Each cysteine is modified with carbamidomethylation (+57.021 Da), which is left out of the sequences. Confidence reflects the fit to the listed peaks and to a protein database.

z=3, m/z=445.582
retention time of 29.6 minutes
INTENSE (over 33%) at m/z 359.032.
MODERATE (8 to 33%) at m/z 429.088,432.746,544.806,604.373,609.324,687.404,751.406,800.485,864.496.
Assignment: VEELIM(+15.99)DTLKK, 0.90
Formula: C58H103N13O20S
Monoisotopic mass: 1333.7163 Da
Intensity explained: 52%
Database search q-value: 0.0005
Marked peaks:
* 604.373 = y5
* 751.406 = y6
* 864.496 = y7
* 432.746 = y7 2+
* 687.404 = y6-CH4SO
* 800.485 = y7-CH4SO
* 544.806 = y9-H2O 2+
* 609.324 = y10-H2O 2+

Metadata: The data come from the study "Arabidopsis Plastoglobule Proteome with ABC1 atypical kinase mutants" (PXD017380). This sample is of Arabidopsis thaliana origin. Thylakoids pelleted from leaf homogenate; plastoglobules released by sonication and floated on sucrose, lyophilized; SDS-PAGE, lanes cut into 7 or 9 slices, in-gel trypsin digestion; label-free nano-LC-MS/MS on Q Exactive. Sample details: strain: Col-0; time: 2.5 weeks growth; medium: soil, 16 hour photoperiod. Digestion of the proteins employed trypsin. Data acquired on Q Exactive.